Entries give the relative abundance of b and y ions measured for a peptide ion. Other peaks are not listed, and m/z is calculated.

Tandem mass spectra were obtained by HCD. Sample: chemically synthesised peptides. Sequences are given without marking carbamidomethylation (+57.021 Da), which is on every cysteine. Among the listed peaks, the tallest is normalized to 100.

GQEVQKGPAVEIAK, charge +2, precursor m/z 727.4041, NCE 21
1) [147.113,17] y1
2) [218.150,18] y2
3) [315.130,18] b3
4) [331.234,17] y3
5) [542.257,24] b5
6) [570.343,23] y11 2+
7) [670.352,15] b6
8) [784.456,100] y8
9) [1040.610,22] y10
10) [1307.695,17] b13

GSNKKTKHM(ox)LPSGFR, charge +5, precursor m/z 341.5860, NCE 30
1) [145.061,11] b2
2) [161.597,5] y2 2+
3) [175.119,78] y1
4) [282.150,2] y5 2+
5) [322.187,79] y2
6) [343.515,10] b9 3+
7) [363.527,4] y9 3+
8) [372.722,2] b7 2+
9) [379.209,100] y3
10) [381.210,41] b10 3+
11) [413.561,3] b11 3+
12) [441.251,9] b8 2+
13) [466.241,25] y4
14) [514.769,12] b9 2+
15) [563.294,3] y5
16) [571.311,8] b10 2+

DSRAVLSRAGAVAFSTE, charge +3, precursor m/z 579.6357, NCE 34
1) [148.060,100] y1
2) [249.108,26] y2
3) [443.249,4] b8 2+
4) [542.797,10] b11 2+
5) [592.331,32] b12 2+
6) [627.849,79] b13 2+
7) [701.383,51] b14 2+
8) [744.900,35] b15 2+
9) [795.423,16] b16 2+
10) [811.436,5] y16 2+

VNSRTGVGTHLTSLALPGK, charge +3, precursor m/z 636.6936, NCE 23
1) [147.113,7] y1
2) [204.134,4] y2
3) [301.187,94] y3
4) [414.271,4] y4
5) [485.308,4] y5
6) [505.262,48] b10 2+
7) [518.811,13] y10 2+
8) [561.804,58] b11 2+
9) [612.328,29] b12 2+
10) [655.844,14] b13 2+
11) [685.424,12] y7
12) [712.386,25] b14 2+
13) [726.414,4] y15 2+
14) [747.905,82] b15 2+
15) [786.472,41] y8
16) [804.447,100] b16 2+
17) [872.458,14] b9
18) [899.556,22] y9

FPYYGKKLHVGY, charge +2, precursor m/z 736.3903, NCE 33
1) [182.081,43] y1
2) [239.103,41] y2
3) [245.128,100] b2
4) [408.192,35] b3
5) [475.230,54] y4
6) [532.798,22] y9 2+
7) [567.808,12] b9 2+
8) [571.255,12] b4
9) [588.314,18] y5
10) [614.330,26] y10 2+
11) [662.856,25] y11 2+
12) [716.409,24] y6

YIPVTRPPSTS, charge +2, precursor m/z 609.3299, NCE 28
1) [106.050,1] y1
2) [207.098,1] y2
3) [277.155,7] b2
4) [374.207,1] b3
5) [391.182,1] y4
6) [422.730,1] y8 2+
7) [471.256,100] y9 2+
8) [473.276,1] b4
9) [488.235,4] y5
10) [527.798,1] y10 2+
11) [574.324,1] b5
12) [644.336,1] y6
13) [730.425,1] b6
14) [745.384,11] y7
15) [844.452,3] y8
16) [941.505,20] y9

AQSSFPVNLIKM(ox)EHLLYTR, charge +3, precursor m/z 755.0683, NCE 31
1) [175.119,30] y1
2) [200.103,85] b2
3) [276.167,19] y2
4) [287.135,17] b3
5) [439.230,32] y3
6) [552.314,25] y4
7) [603.819,7] y9 2+
8) [660.361,9] y10 2+
9) [665.398,11] y5
10) [716.903,4] y11 2+
11) [773.924,18] y12 2+
12) [823.458,10] y13 2+
13) [871.985,100] y14 2+
14) [931.500,10] y7
15) [945.519,20] y15 2+
16) [989.035,31] y16 2+
17) [1032.551,74] y17 2+
18) [1078.535,14] y8
19) [1206.630,16] y9
20) [1319.714,7] y10

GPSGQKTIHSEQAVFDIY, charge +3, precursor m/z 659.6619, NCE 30
1) [155.081,1] b2
2) [182.081,56] y1
3) [242.114,2] b3
4) [295.165,6] y2
5) [427.194,2] b5
6) [555.289,1] b6
7) [561.781,2] b11 2+
8) [625.810,16] b12 2+
9) [661.325,66] y11 2+
10) [661.328,66] b13 2+
11) [710.863,65] b14 2+
12) [769.420,3] b8
13) [775.896,2] y13 2+
14) [784.397,13] b15 2+
15) [841.910,100] b16 2+
16) [898.452,16] b17 2+
17) [906.479,4] b9
18) [993.511,2] b10
19) [1122.554,3] b11

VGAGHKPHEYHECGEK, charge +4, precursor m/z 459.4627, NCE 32
1) [147.113,26] y1
2) [157.097,12] b2
3) [167.092,6] y3 2+
4) [333.177,6] y3
5) [380.158,7] y6 2+
6) [461.690,12] y7 2+
7) [493.208,11] y4
8) [517.565,9] y12 3+
9) [526.211,5] y8 2+
10) [536.572,26] y13 3+
11) [560.251,21] y14 3+
12) [579.258,100] y15 3+
13) [594.741,16] y9 2+
14) [622.250,19] y5
15) [643.267,27] y10 2+
16) [707.314,19] y11 2+
17) [759.309,12] y6
18) [804.355,11] y13 2+
19) [922.372,8] y7
20) [1051.415,8] y8
21) [1285.527,5] y10

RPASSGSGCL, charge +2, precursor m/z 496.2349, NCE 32
1) [132.102,37] y1
2) [254.161,5] b2
3) [292.133,24] y2
4) [322.162,5] b7 2+
5) [325.198,7] b3
6) [350.672,9] b8 2+
7) [412.230,5] b4
8) [430.688,3] b9 2+
9) [499.262,11] b5
10) [556.284,19] b6
11) [643.316,41] b7
12) [700.337,100] b8
13) [860.368,61] b9

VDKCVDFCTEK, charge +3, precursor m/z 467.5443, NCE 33
1) [147.113,100] y1
2) [215.103,10] b2
3) [276.155,10] y2
4) [343.198,4] b3
5) [359.165,14] b6 2+
6) [377.203,30] y3
7) [503.228,25] b4
8) [537.234,41] y4
9) [593.765,23] y9 2+
10) [602.297,7] b5
11) [651.279,57] y10 2+
12) [684.302,48] y5
13) [717.324,11] b6
14) [799.329,36] y6
15) [898.398,17] y7
16) [1058.428,29] y8